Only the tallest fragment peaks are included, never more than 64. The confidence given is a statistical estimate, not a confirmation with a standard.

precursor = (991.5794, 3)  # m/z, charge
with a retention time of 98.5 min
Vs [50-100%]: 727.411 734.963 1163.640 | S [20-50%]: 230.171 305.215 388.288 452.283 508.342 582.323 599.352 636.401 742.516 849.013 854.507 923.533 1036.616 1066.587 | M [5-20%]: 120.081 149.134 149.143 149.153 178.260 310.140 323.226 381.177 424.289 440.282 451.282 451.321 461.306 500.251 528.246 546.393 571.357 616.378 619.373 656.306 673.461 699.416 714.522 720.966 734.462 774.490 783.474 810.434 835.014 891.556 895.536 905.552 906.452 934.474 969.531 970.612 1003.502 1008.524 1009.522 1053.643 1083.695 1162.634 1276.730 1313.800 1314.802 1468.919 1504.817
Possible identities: {"[TMTpro]-FFQPVLK[TMTpro]PMLPPDAFQGK[TMTpro]": 0.99}
Modifications: a TMTpro tag on the N-terminus, a TMTpro tag on K7 and a TMTpro tag on K18
Theoretical neutral mass: 2971.7179 Da
Cleavages seen: 15 of 17
Protein's organism: Mus musculus
Marked peaks: {"y8": 1163.64, "b3": 727.41, "b7^2": 734.96, "intact tag": 305.22, "b1": 452.28, "b2": 599.35, "y2": 508.34, "y8^2": 582.32, "b5": 923.53, "y5": 854.51, "b6": 1036.62, "int(PVLK[TMTpro])": 742.52, "y7": 1066.59, "b9^2": 849.01, "y3": 636.40, "y1": 451.32, "a1": 424.29, "y11": 1504.82, "a3": 699.42, "y4": 783.47, "b10^2": 905.55, "int(PPDAFQ)": 656.31, "b8-H2O^2": 774.49, "a2": 571.36, "a5": 895.54, "int(PPDA)": 381.18, "int(PPD)": 310.14, "int(PVLK[TMTpro]PM)": 970.61, "b7": 1468.92, "y6": 969.53, "int(PPDAF)": 528.25, "y9": 1276.73, "int(LK[TMTpro])": 546.39, "y3-NH3": 619.37, "imm. F": 120.08}

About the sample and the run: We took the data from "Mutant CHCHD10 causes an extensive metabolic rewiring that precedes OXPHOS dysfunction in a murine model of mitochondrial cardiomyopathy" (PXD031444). The sample analysed here came from Mus musculus. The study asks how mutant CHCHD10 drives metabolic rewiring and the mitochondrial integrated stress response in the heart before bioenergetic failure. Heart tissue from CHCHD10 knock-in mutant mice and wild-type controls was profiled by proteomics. Sample details: material: heart. The proteins underwent trypsin digestion. The fragmentation method was HCD, and the measurements were made on Orbitrap Fusion Lumos.